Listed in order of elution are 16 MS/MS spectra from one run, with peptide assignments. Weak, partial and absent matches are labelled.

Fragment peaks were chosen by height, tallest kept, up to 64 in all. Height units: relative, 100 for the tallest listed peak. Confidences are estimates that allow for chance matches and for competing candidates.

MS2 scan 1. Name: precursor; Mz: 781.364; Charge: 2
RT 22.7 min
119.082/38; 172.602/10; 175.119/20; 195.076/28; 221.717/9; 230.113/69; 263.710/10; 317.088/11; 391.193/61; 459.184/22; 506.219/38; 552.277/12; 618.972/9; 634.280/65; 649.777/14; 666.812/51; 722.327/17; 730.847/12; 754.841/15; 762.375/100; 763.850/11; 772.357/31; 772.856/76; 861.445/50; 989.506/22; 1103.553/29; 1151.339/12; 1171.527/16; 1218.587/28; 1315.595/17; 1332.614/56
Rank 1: TQNDNQVKQDSER, secure
Modifications: none; Explained intensity: 83%; Cleavages seen: 11 of 12; Stretches of unproven order: S11-E12
Peak identities:
y1: 175.12
y3: 391.19
y4: 506.22
y5: 634.28
y6: 762.38
y7: 861.45
y8: 989.51
y9: 1103.55
y9^2+: 552.28
y10: 1218.59
y11: 1332.61
y11^2+: 666.81
y12^2+: 730.85
b2: 230.11
b4: 459.18
b10: 1171.53
y11-NH3: 1315.60
y12-NH3^2+: 722.33
parent-H2O^2+: 772.36
parent-NH3^2+: 772.86

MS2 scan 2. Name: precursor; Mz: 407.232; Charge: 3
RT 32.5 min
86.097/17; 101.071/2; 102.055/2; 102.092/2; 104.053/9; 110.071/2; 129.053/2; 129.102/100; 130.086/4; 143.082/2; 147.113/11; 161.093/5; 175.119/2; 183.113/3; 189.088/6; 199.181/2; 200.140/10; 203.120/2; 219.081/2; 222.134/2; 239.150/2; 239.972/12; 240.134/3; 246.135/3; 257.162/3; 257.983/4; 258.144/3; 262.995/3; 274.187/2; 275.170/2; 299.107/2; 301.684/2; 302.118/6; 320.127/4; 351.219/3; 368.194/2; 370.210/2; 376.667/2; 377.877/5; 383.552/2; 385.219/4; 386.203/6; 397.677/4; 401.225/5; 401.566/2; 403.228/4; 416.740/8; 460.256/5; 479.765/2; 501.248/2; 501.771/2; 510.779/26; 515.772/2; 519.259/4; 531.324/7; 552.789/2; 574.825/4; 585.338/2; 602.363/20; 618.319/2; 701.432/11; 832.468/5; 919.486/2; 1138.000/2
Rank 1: AKTSMVAKQQK, secure
Modifications: none; Explained intensity: 77%; Cleavages seen: 10 of 10; From protein: Small ribosomal subunit protein uS14B (rpsZ, P66411); Stretches of unproven order: none
Peak identities:
y1: 147.11
y2: 275.17
y3: 403.23
y4: 531.32
y5: 602.36
y5^2+: 301.68
y6: 701.43
y6^2+: 351.22
y7: 832.47
y7^2+: 416.74
y8^2+: 460.26
y9^2+: 510.78
y10^2+: 574.83
y10^3+: 383.55
b2: 200.14
b5: 519.26
b6: 618.32
y1-H2O: 129.10
y1-NH3: 130.09
y2-H2O: 257.16
y2-NH3: 258.14
y3-H2O: 385.22
y3-NH3: 386.20
y5-NH3: 585.34
y9-H2O^2+: 501.77
b2-NH3: 183.11
b4-H2O: 370.21
b5-H2O: 501.25
parent-H2O^3+: 401.23
int TS-CO: 161.09
int TS: 189.09
int SM: 219.08
int TSM-H2O: 302.12
int TSM: 320.13
imm. Q: 101.07
imm. M: 104.05

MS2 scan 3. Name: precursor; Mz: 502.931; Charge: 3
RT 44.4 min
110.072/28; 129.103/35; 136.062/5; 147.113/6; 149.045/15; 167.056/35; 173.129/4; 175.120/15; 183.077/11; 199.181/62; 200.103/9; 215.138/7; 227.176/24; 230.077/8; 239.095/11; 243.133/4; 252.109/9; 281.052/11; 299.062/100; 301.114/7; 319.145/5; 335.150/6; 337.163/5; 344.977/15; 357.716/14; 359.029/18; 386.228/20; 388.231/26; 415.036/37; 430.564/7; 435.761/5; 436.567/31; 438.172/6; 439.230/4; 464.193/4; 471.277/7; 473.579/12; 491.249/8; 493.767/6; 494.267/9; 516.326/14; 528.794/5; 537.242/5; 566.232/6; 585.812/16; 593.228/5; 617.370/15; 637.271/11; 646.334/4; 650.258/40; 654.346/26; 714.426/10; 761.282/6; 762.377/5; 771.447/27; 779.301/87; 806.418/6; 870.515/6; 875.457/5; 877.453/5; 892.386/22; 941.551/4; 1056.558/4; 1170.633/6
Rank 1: AQHNDAVGPTKGGVR, secure
Modifications: none; Explained intensity: 33%; Cleavages seen: 11 of 14; From protein: NAD-specific glutamate dehydrogenase (gluD, Q99VD0); Stretches of unproven order: A1-Q2, G12-V14
Peak identities:
y1: 175.12
y4: 388.23
y5: 516.33
y6: 617.37
y7: 714.43
y7^2+: 357.72
y8: 771.45
y8^2+: 386.23
y9: 870.52
y9^2+: 435.76
y10: 941.55
y10^2+: 471.28
y11^2+: 528.79
y12: 1170.63
y12^2+: 585.81
y13^2+: 654.35
y13^3+: 436.57
b2: 200.10
b3: 337.16
b5: 566.23
b6: 637.27
b2-NH3: 183.08
int NDA: 301.11
int HNDA: 438.17
imm. H: 110.07
Likely also present: LLEGEEC(cam)R, charge 2, m/z 503.24; its peaks: b2 227.18, y2 335.15, y3 464.19, y5 650.26, y6 779.30, y7 892.39

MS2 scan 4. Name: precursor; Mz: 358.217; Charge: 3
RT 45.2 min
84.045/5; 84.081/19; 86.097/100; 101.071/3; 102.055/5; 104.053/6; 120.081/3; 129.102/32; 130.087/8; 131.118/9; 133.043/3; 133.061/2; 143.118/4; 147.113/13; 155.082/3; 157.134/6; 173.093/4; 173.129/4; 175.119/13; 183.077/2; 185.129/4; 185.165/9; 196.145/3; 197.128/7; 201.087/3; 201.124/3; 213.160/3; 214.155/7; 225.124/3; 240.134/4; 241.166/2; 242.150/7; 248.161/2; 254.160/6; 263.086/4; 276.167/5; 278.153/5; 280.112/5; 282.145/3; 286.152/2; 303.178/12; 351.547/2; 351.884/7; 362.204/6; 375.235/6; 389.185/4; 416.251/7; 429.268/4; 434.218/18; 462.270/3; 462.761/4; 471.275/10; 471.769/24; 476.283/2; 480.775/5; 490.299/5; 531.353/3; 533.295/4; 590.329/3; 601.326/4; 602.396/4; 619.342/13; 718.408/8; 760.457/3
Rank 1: LQLVEKNTK, secure
Modifications: none; Explained intensity: 60%; Cleavages seen: 7 of 8; From protein: L-lactate dehydrogenase 2 (ldh2, P65258); Stretches of unproven order: L1-Q2
Peak identities:
y1: 147.11
y2: 248.16
y3: 362.20
y4: 490.30
y5: 619.34
y6: 718.41
y7^2+: 416.25
b2: 242.15
y1-H2O: 129.10
y1-NH3: 130.09
y3-NH3^2+: 173.09
y5-H2O: 601.33
y8-H2O^2+: 471.28
y8-NH3^2+: 471.77
b2-NH3: 225.12
a2: 214.16
int LV-CO: 185.17
int LV: 213.16
imm. E-H2O: 84.05
imm. K-NH3: 84.08
imm. L/I: 86.10
imm. Q: 101.07
imm. E: 102.06

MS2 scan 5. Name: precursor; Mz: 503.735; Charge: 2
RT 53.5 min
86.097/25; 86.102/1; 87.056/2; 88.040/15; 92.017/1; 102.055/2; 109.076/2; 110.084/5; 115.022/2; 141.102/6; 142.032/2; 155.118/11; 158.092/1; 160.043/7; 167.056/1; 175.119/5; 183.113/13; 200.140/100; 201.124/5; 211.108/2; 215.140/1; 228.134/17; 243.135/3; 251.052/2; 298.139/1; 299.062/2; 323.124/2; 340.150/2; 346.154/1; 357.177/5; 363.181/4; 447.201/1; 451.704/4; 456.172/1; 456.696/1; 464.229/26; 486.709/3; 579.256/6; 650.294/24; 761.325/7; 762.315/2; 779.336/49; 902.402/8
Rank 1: NIEADTGMR, secure
Modifications: none; Explained intensity: 79%; Cleavages seen: 6 of 8; From protein: Flotillin-like protein FloA (floA, Q99TS3); Stretches of unproven order: N1-I2, G7-M8
Peak identities:
y1: 175.12
y3: 363.18
y4: 464.23
y5: 579.26
y6: 650.29
y7: 779.34
b2: 228.13
b3: 357.18
y1-NH3: 158.09
y3-NH3: 346.15
y4-NH3: 447.20
y7-H2O: 761.33
y7-NH3: 762.32
b2-NH3: 211.11
b3-NH3: 340.15
a1: 87.06
a2: 200.14
int IE-CO: 215.14
int IE: 243.14
imm. L/I: 86.10
imm. D: 88.04
imm. E: 102.06

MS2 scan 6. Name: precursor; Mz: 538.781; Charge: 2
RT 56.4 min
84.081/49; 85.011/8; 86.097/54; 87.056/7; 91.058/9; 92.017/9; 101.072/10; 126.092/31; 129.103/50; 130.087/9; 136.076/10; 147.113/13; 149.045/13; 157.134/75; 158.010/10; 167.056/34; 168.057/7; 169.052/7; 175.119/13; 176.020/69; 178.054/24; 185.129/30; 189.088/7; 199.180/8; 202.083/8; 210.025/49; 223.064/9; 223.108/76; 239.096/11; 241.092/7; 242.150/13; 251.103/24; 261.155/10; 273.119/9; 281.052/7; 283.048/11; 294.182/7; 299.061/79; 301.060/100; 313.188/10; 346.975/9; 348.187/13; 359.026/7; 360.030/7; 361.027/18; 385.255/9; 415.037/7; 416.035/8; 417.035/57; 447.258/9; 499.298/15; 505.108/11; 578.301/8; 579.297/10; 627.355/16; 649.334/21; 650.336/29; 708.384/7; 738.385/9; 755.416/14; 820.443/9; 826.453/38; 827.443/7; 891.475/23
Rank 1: SYAQQNPLR, secure
Modifications: none; Explained intensity: 22%; Cleavages seen: 6 of 8; From protein: Protein translocase subunit SecA 1 (secA1, Q99VM2); Stretches of unproven order: S1-Y2, P7-L8
Peak identities:
y1: 175.12
y3: 385.26
y4: 499.30
y5: 627.36
y6: 755.42
y7: 826.45
b2: 251.10
y6-NH3: 738.39
a2: 223.11
imm. L/I: 86.10
imm. N: 87.06
imm. Q: 101.07
imm. Y: 136.08

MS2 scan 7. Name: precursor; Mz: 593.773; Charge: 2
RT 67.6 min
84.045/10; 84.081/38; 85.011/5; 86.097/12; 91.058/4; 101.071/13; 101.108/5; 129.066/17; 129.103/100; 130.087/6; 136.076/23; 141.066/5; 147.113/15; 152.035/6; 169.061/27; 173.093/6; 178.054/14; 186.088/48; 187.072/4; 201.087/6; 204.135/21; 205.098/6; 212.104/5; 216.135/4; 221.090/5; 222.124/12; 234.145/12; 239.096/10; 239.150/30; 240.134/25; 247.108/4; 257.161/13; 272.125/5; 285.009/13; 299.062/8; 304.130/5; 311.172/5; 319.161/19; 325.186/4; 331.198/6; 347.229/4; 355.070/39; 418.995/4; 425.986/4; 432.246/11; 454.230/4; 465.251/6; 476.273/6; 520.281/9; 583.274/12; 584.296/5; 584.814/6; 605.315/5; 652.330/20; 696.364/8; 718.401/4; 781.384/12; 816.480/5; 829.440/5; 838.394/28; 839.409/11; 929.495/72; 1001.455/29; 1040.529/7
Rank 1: GQYGEGYIDGK, secure
Modifications: none; Explained intensity: 48%; Cleavages seen: 7 of 10; Stretches of unproven order: G1-Q2, G4-E5, G6-Y7
Peak identities:
y1: 147.11
y2: 204.14
y3: 319.16
y4: 432.25
y6: 652.33
y8: 838.39
y9: 1001.46
b2: 186.09
y1-H2O: 129.10
y1-NH3: 130.09
b2-NH3: 169.06
imm. E-H2O: 84.05
imm. K-NH3: 84.08
imm. L/I: 86.10
imm. Q: 101.07
imm. K: 101.11
imm. Y: 136.08
Likely also present: KQPNLEEISK, charge 2, m/z 593.33; its peaks: y2 234.15, b2 257.16, y3 347.23, y4 476.27, y5 605.32, y6 718.40, y8 929.50

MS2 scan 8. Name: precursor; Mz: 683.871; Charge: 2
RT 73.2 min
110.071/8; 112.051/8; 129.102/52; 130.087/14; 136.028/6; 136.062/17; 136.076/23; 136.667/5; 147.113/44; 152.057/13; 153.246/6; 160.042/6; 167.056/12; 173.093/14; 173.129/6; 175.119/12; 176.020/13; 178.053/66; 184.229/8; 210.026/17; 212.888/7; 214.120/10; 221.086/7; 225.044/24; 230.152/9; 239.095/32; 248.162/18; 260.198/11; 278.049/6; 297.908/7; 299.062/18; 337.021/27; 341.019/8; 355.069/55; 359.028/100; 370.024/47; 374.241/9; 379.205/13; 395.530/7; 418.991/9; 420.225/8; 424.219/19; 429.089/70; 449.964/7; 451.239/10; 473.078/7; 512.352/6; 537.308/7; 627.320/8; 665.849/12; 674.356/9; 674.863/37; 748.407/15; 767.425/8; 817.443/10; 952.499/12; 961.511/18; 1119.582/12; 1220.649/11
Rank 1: LSYIRDVNTGTK, probable
Modifications: none; Explained intensity: 25%; Cleavages seen: 5 of 11; From protein: Uracil phosphoribosyltransferase (upp, P67395); Stretches of unproven order: S2-D6, V7-N8, T9-G10
Peak identities:
y1: 147.11
y2: 248.16
y11^2+: 627.32
b6: 748.41
b8: 961.51
b10: 1119.58
b11: 1220.65
y1-H2O: 129.10
y1-NH3: 130.09
y2-H2O: 230.15
a2: 173.13
parent-H2O^2+: 674.86
imm. Y: 136.08

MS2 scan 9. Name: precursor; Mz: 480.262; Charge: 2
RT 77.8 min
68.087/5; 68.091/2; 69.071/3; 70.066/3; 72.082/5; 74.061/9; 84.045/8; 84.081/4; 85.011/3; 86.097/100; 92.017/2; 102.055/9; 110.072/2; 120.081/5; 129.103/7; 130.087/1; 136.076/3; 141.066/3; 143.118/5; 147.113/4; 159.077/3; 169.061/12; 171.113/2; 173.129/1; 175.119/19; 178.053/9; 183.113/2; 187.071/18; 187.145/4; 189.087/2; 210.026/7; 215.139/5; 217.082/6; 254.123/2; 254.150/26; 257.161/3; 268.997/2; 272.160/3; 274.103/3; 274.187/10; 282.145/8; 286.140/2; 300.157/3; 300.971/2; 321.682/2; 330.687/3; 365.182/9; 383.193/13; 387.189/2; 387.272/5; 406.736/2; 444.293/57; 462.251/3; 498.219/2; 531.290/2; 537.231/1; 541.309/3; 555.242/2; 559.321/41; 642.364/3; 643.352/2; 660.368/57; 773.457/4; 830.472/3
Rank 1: EGITDGLVR, secure
Modifications: none; Explained intensity: 79%; Cleavages seen: 8 of 8; Stretches of unproven order: none
Peak identities:
y1: 175.12
y2: 274.19
y3: 387.27
y4: 444.29
y5: 559.32
y6: 660.37
y6^2+: 330.69
y7: 773.46
y8: 830.47
b2: 187.07
b3: 300.16
y2-NH3: 257.16
y5-H2O: 541.31
y6-H2O: 642.36
y6-H2O^2+: 321.68
y8-H2O^2+: 406.74
b2-H2O: 169.06
b3-H2O: 282.15
b4-H2O: 383.19
b5-H2O: 498.22
b6-H2O: 555.24
a1: 102.06
a2: 159.08
a3: 272.16
int GI-CO: 143.12
int GI: 171.11
int IT-CO: 187.15
int TD-CO: 189.09
int IT: 215.14
int TD: 217.08
int TDG: 274.10
int DGL: 286.14
int GITD: 387.19
imm. V: 72.08
imm. T: 74.06
imm. E-H2O: 84.05
imm. L/I: 86.10

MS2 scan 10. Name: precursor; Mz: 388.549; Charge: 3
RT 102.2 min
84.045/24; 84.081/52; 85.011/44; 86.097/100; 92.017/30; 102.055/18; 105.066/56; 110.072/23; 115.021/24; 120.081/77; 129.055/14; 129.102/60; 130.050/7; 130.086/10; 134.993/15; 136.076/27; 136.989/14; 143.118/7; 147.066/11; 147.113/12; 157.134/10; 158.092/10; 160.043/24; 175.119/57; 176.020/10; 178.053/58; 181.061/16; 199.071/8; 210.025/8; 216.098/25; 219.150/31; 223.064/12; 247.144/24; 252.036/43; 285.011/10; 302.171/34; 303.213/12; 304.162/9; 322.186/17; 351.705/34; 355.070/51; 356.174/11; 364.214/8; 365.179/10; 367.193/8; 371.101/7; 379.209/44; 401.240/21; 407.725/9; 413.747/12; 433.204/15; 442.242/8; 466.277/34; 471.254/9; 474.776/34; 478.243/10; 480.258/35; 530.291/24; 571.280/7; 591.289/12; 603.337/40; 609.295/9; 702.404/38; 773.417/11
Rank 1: SQFVVHYKR, secure
Modifications: none; Explained intensity: 37%; Cleavages seen: 7 of 8; From protein: Uncharacterized leukocidin-like protein 1 (SAV2004, Q99SN8); Stretches of unproven order: S1-Q2
Peak identities:
y1: 175.12
y2: 303.21
y3: 466.28
y4: 603.34
y4^2+: 302.17
y5: 702.40
y5^2+: 351.71
y6^2+: 401.24
y7^2+: 474.78
b2: 216.10
y1-NH3: 158.09
y8-NH3^2+: 530.29
b2-NH3: 199.07
imm. Q-NH3: 84.05
imm. K-NH3: 84.08
imm. H: 110.07
imm. F: 120.08
imm. Y: 136.08

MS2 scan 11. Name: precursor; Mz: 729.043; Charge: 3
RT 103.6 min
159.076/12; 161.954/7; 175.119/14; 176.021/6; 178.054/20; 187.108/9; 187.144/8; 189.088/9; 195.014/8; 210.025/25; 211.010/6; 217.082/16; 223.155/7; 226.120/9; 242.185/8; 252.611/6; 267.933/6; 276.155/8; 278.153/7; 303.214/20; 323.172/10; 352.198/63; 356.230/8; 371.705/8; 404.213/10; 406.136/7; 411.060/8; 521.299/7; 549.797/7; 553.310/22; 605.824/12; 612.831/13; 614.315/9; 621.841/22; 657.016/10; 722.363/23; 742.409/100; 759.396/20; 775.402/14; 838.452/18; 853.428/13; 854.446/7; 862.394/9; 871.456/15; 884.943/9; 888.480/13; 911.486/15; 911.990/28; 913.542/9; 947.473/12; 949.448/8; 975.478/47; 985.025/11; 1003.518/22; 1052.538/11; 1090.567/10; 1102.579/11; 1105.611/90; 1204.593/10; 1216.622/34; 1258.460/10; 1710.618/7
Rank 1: TDFPMRGGLPNKEPQIQEK, probable
Modifications: none; Explained intensity: 35%; Cleavages seen: 8 of 18; Stretches of unproven order: T1-D2, P4-G8, P10-K12, P14-I16, E18-K19
Peak identities:
y2: 276.16
y3: 404.21
y6: 742.41
y6^2+: 371.71
y7: 871.46
y10^2+: 605.82
y16^2+: 911.49
y17^2+: 985.03
y17^3+: 657.02
b2: 217.08
b8: 862.39
b9: 975.48
b13^2+: 722.36
y7-H2O: 853.43
y15-NH3^2+: 854.45
a2: 189.09
a9: 947.47
y16^2+ iso1: 911.99
Likely also present: LKNVDITLGPEMK, charge 2, m/z 729.41; its peaks: b2 242.19, y2 278.15, b3 356.23, y7 775.40, y8 888.48, y9 1003.52, y10 1102.58, y11 1216.62

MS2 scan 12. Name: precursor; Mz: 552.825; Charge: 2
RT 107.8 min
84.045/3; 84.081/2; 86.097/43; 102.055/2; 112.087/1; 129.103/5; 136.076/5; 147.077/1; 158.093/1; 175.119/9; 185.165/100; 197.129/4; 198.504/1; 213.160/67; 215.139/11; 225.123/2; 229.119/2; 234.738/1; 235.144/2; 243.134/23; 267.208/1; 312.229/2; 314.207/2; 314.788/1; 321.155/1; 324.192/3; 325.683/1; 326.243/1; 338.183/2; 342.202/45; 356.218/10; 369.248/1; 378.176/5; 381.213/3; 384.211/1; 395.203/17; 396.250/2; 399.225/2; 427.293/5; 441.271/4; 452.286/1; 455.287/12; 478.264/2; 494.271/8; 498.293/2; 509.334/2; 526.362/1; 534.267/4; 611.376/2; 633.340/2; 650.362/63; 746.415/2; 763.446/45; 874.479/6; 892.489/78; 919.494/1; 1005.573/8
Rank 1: VLELVGVGYR, secure
Modifications: none; Explained intensity: 93%; Cleavages seen: 8 of 9; From protein: Large ribosomal subunit protein uL6 (rplF, Q99S36); Stretches of unproven order: V5-G6
Peak identities:
y1: 175.12
y2: 338.18
y3: 395.20
y4: 494.27
y6: 650.36
y6^2+: 325.68
y7: 763.45
y8: 892.49
y9: 1005.57
b2: 213.16
b3: 342.20
b4: 455.29
b6: 611.38
y1-NH3: 158.09
y2-NH3: 321.16
y3-NH3: 378.18
y5-NH3: 534.27
y6-NH3: 633.34
y7-NH3: 746.42
y8-H2O: 874.48
b3-H2O: 324.19
a2: 185.17
a3: 314.21
a4: 427.29
int LE-CO: 215.14
int LE-H2O: 225.12
int LE: 243.13
int LEL: 356.22
int LVGV: 369.25
int ELVG: 399.23
imm. E-H2O: 84.05
imm. L/I: 86.10
imm. E: 102.06
imm. R-NH3: 112.09
imm. Y: 136.08

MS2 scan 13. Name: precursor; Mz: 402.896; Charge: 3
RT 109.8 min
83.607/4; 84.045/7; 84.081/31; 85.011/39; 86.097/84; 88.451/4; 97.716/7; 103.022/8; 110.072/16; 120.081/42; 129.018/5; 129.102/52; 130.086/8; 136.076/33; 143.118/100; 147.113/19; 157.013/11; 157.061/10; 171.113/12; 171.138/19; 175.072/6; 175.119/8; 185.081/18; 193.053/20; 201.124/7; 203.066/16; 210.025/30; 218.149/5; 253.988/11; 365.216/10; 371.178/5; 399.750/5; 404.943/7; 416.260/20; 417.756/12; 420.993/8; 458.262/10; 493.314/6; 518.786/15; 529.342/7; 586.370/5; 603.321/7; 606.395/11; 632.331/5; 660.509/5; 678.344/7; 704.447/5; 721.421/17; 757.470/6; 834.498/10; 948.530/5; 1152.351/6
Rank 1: GISDLDLKFAK, secure
Modifications: none; Explained intensity: 56%; Cleavages seen: 8 of 10; From protein: Protein map (map, Q99QS1); Stretches of unproven order: G1-I2, S3-D4
Peak identities:
y1: 147.11
y2: 218.15
y3: 365.22
y4: 493.31
y5: 606.40
y6: 721.42
y7: 834.50
y7^2+: 417.76
y9^2+: 518.79
b2: 171.11
y1-H2O: 129.10
y1-NH3: 130.09
y2-NH3: 201.12
a2: 143.12
int SD-CO: 175.07
int SD: 203.07
imm. K-NH3: 84.08
imm. L/I: 86.10
imm. F: 120.08

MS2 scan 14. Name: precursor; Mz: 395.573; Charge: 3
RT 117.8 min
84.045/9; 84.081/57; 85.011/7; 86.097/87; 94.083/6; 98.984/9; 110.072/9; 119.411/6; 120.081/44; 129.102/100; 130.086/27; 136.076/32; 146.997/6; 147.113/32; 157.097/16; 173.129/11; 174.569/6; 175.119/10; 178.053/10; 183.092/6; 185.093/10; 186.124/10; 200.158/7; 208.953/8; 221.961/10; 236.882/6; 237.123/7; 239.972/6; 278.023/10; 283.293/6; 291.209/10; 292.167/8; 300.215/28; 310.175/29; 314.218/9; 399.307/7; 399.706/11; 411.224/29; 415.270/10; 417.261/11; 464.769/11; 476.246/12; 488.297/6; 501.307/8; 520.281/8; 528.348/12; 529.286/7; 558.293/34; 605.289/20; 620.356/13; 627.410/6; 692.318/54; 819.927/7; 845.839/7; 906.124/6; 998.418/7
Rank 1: GKKITVFTYK, secure
Modifications: none; Explained intensity: 55%; Cleavages seen: 7 of 9; From protein: Large ribosomal subunit protein bL21 (rplU, Q93EP0); Stretches of unproven order: G1-K2, I4-T5
Peak identities:
y1: 147.11
y2: 310.18
y3: 411.22
y4: 558.29
b2: 186.12
b3: 314.22
b5: 528.35
b6: 627.41
y1-H2O: 129.10
y1-NH3: 130.09
y2-H2O: 292.17
imm. K-NH3: 84.08
imm. L/I: 86.10
imm. F: 120.08
imm. Y: 136.08

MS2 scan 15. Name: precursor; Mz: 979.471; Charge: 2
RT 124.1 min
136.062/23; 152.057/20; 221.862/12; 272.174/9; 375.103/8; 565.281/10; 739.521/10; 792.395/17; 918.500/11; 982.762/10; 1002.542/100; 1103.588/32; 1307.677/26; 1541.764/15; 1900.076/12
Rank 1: SIDTSM(ox)GFTPLAGVTMGTR, probable
Modifications: oxidation on M6; Explained intensity: 63%; Cleavages seen: 6 of 18; From protein: Acetate kinase (ackA, Q931P6); Stretches of unproven order: S1-T4, S5-M6, G7-F8, P10-L11, A12-V14, T15-R19
Peak identities:
y5: 565.28
y8: 792.40
y10: 1002.54
y11: 1103.59
y13: 1307.68
y15: 1541.76

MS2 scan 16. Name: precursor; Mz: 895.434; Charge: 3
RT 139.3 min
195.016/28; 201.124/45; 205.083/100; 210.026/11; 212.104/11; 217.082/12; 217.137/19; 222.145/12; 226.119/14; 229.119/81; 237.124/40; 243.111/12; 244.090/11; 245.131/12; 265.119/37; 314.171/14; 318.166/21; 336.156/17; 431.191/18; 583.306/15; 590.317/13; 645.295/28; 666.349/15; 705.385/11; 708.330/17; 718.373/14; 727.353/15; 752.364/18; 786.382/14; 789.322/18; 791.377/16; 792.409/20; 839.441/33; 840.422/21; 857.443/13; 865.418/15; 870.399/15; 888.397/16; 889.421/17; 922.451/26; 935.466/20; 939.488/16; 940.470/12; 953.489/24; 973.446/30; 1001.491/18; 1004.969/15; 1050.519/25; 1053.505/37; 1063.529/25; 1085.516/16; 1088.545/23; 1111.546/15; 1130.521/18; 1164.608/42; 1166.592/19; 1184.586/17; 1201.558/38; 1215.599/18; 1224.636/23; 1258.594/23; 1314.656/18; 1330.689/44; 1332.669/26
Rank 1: VEISDESQLEALLTAEKYSEMIGE, uncertain; alternatively VEISDESQIEALLTAEKYSEMIGE, uncertain
The I/L forms fit the peaks equally well.
Peak identities under the best match:
y2: 205.08
y3: 318.17
b2: 229.12
b8: 888.40
b9: 1001.49
b10: 1130.52
b11: 1201.56
b12: 1314.66
y4-H2O: 431.19
b8-H2O: 870.40
a2: 201.12
parent-H2O^3+: 889.42
int LEA: 314.17

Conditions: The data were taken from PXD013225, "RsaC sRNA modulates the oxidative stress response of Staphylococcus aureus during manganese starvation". Biological source: Staphylococcus aureus. Cytoplasmic protein extracts from cells grown 6 h, trypsin digestion, label-free spectral count nanoLC-MS/MS (TripleTOF 5600 or Q Exactive), in triplicate. Sample details: material: cytoplasmic proteins; method: label-free nanoLC-MS/MS. Protein cleavage by trypsin.